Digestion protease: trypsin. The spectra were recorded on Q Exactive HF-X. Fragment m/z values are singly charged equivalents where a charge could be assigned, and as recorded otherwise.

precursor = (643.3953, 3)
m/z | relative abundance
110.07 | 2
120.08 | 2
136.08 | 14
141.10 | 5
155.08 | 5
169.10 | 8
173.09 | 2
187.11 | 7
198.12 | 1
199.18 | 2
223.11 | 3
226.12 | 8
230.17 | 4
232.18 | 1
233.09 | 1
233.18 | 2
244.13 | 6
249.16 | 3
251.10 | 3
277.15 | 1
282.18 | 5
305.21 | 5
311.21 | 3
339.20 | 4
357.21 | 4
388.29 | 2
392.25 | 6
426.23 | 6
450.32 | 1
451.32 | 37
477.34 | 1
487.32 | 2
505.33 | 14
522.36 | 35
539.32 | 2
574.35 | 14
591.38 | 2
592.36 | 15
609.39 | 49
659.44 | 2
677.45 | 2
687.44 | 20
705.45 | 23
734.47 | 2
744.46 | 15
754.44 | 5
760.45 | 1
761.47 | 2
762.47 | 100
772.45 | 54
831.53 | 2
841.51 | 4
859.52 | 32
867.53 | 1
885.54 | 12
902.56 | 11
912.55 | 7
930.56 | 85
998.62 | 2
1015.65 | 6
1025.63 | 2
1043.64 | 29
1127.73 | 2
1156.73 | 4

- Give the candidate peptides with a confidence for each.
  [+304.2071]-SLSLGPALIYSAK[+304.2071] (99%)

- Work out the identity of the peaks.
  imm(Y) = 136.08, int(PA-CO) = 141.10, int(GP) = 155.08, int(PA) = 169.10, int(YS-CO) = 223.11, int(GPA) = 226.12, int(YS-H2O) = 233.09, int(IY-CO) = 249.16, int(YS) = 251.10, int(IY) = 277.15, int(PAL) = 282.18, cleaved tag = 305.21, int(LGPA) = 339.20, b1 = 392.25, y1 = 451.32, a2 = 477.34, b2-H2O = 487.32, b2 = 505.33, y2 = 522.36, b3-H2O = 574.35, y3-H2O = 591.38, b3 = 592.36, y3 = 609.39, a4 = 677.45, b4-H2O = 687.44, b4 = 705.45, a5 = 734.47, b5-H2O = 744.46, y4-H2O = 754.44, y12-NH3(2+) = 760.45, b5 = 762.47, y4 = 772.45, a6 = 831.53, b6-H2O = 841.51, b6 = 859.52, y5-H2O = 867.53, y5 = 885.54, a7 = 902.56, b7-H2O = 912.55, b7 = 930.56, y6 = 998.62, a8 = 1015.65, b8-H2O = 1025.63, b8 = 1043.64, b9 = 1156.73

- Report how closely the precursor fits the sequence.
  Error +0.1 ppm vs. calculated m/z 643.3953.